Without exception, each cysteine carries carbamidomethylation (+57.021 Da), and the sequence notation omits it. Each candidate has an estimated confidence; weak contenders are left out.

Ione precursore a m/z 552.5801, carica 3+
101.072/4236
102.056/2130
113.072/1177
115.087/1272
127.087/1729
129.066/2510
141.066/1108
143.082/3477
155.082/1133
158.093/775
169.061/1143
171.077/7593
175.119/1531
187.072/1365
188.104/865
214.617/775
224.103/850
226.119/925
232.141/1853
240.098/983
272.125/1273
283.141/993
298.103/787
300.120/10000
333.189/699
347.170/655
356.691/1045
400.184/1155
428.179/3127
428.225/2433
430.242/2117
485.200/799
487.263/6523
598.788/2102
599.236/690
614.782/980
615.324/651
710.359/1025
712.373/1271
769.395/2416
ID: unknown

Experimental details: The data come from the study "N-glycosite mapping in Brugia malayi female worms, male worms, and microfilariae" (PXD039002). The sample material stems from Brugia malayi. Conditions of this sample: material: whole worms; time: adult male; treatment: PNGase F deglycosylation in 18O water; extract: total tryptic peptides (no enrichment). Digestion: trypsin. Measurements were performed with Q Exactive as the instrument.